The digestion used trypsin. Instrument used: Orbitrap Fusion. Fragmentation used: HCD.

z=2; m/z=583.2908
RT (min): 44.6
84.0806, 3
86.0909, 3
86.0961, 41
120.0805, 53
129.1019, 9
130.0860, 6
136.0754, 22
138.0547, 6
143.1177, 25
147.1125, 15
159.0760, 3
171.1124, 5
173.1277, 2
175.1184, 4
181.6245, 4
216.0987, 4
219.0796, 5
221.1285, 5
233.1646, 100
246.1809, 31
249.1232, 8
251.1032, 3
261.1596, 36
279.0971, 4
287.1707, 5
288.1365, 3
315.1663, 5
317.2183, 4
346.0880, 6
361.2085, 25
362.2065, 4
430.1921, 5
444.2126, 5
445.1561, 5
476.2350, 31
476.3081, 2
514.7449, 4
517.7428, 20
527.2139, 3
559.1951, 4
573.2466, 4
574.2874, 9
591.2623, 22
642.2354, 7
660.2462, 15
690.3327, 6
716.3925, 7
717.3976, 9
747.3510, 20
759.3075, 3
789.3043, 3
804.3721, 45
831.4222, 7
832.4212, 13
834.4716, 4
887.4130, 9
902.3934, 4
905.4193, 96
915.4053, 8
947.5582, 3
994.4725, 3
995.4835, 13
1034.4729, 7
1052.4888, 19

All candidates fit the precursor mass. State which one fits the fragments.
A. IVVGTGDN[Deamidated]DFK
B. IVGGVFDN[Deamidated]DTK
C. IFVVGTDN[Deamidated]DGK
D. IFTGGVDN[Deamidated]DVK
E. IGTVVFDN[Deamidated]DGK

Answer: D
Ion matches (b and y): 2 for A, 2 for B, 4 for C, 11 for D and 4 for E.

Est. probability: 99%
Fragment annotation: {"147.1125": "y1", "246.1809": "y2", "361.2085": "y3", "476.2350": "y4", "591.2623": "y5", "747.3510": "y7", "804.3721": "y8", "905.4193": "y9", "1052.4888": "y10", "261.1596": "b2", "362.2065": "b3", "129.1019": "y1-H2O", "130.0860": "y1-NH3", "573.2466": "y5-H2O", "887.4130": "y9-H2O", "444.2126": "y9-H2O 2+", "1034.4729": "y10-H2O", "517.7428": "y10-H2O 2+", "902.3934": "b9-H2O", "233.1646": "a2", "574.2874": "p-H2O 2+", "159.0760": "int TG", "216.0987": "int TGG", "221.1285": "int FT-CO", "249.1232": "int FT", "315.1663": "int TGGV", "346.0880": "int DN[Deamidated]D", "445.1561": "int VDN[Deamidated]D", "84.0806": "immonium K-NH3", "86.0961": "immonium L/I", "120.0805": "immonium F"}